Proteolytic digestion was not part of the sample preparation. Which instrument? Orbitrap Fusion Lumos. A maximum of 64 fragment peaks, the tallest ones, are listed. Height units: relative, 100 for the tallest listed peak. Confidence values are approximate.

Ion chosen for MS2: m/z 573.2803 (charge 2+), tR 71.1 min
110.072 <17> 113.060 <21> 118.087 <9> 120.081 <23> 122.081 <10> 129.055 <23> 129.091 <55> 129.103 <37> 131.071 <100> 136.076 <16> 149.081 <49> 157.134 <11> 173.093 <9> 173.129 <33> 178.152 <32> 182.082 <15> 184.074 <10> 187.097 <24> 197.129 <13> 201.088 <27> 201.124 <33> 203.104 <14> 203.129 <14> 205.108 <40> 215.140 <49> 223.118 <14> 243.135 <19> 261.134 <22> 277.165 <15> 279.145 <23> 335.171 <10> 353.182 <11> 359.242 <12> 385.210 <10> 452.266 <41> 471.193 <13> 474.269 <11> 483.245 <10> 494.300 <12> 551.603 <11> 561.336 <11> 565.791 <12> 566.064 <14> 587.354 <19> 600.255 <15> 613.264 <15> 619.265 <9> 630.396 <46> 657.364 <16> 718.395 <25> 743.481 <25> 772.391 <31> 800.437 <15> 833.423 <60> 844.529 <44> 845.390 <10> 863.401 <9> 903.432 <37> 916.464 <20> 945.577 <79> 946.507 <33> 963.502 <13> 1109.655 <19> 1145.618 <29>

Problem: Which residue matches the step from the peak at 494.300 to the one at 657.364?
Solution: The residue mass of tyrosine (Y) is 163.063, which matches the gap of 163.064.

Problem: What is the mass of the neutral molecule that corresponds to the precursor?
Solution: 1144.546 Da, the result of (m/z minus 1.00728) times 2.

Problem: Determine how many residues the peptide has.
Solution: It contains 9 residues.

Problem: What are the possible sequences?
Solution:
1. ELMDYKTFV, 99%

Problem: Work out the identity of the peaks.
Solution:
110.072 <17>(unknown) 113.060 <21>(unknown) 118.087 <9>(y1) 120.081 <23>(immonium F) 122.081 <10>(unknown) 129.055 <23>(unknown) 129.091 <55>(unknown) 129.103 <37>(unknown) 131.071 <100>(unknown) 136.076 <16>(immonium Y) 149.081 <49>(unknown) 157.134 <11>(unknown) 173.093 <9>(unknown) 173.129 <33>(unknown) 178.152 <32>(unknown) 182.082 <15>(unknown) 184.074 <10>(unknown) 187.097 <24>(unknown) 197.129 <13>(unknown) 201.088 <27>(unknown) 201.124 <33>(unknown) 203.104 <14>(unknown) 203.129 <14>(unknown) 205.108 <40>(unknown) 215.140 <49>(a2) 223.118 <14>(unknown) 243.135 <19>(b2) 261.134 <22>(unknown) 277.165 <15>(unknown) 279.145 <23>(unknown) 335.171 <10>(unknown) 353.182 <11>(unknown) 359.242 <12>(unknown) 385.210 <10>(unknown) 452.266 <41>(unknown) 471.193 <13>(b4-H2O) 474.269 <11>(unknown) 483.245 <10>(unknown) 494.300 <12>(y4) 551.603 <11>(unknown) 561.336 <11>(unknown) 565.791 <12>(unknown) 566.064 <14>(unknown) 587.354 <19>(unknown) 600.255 <15>(unknown) 613.264 <15>(unknown) 619.265 <9>(unknown) 630.396 <46>(unknown) 657.364 <16>(y5) 718.395 <25>(unknown) 743.481 <25>(unknown) 772.391 <31>(y6) 800.437 <15>(unknown) 833.423 <60>(unknown) 844.529 <44>(unknown) 845.390 <10>(unknown) 863.401 <9>(b7-H2O) 903.432 <37>(y7) 916.464 <20>(unknown) 945.577 <79>(unknown) 946.507 <33>(unknown) 963.502 <13>(unknown) 1109.655 <19>(unknown) 1145.618 <29>(unknown)

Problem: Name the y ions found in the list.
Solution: y1, y4, y5, y6 and y7.

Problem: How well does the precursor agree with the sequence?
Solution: From the calculated m/z, 573.2810, an error of -1.2 ppm follows.

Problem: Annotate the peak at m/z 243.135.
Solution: At m/z 243.135 the ion is b2, which denotes the first 2 residues (EL), charge 1+.

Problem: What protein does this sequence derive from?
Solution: 26S proteasome non-ATPase regulatory subunit 6 (PSMD6, Q15008), residues 212 to 220.